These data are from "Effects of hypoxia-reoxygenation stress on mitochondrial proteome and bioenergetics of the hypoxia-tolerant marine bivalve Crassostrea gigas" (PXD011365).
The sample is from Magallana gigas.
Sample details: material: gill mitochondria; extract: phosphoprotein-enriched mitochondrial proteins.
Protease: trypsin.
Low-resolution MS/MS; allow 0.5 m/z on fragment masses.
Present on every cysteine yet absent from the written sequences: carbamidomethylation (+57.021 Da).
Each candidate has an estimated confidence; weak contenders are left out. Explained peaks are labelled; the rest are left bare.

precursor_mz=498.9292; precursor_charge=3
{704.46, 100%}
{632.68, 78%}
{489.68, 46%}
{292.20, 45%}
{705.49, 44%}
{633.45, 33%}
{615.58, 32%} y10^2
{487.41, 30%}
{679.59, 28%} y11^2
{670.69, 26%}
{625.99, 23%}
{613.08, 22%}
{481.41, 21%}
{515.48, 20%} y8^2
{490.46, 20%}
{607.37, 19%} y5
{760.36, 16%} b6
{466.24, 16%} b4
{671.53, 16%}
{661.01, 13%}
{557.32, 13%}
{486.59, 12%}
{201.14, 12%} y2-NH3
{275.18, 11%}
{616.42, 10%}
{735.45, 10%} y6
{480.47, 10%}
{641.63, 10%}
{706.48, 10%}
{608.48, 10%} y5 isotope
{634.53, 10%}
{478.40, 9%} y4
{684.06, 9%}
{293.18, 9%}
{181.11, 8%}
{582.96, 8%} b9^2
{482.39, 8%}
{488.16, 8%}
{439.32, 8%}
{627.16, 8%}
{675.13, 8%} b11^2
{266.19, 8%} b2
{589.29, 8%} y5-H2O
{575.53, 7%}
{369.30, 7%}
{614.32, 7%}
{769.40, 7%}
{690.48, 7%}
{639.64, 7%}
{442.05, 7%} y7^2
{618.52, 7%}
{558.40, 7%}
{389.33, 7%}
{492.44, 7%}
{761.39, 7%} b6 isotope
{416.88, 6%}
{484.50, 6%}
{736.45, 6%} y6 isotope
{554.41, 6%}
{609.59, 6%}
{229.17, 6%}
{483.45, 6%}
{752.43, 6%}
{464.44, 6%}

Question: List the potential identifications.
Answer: HQAEFFKEFLAK (confident, 99%)

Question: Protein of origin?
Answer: cAMP-dependent protein kinase (A0A8W8JS02), residues 32 to 43.

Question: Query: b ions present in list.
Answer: b2, b4, b6, b9 and b11.

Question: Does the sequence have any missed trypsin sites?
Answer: The count is 1, after K7.

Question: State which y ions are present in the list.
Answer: y4, y5, y6, y7, y8, y10 and y11.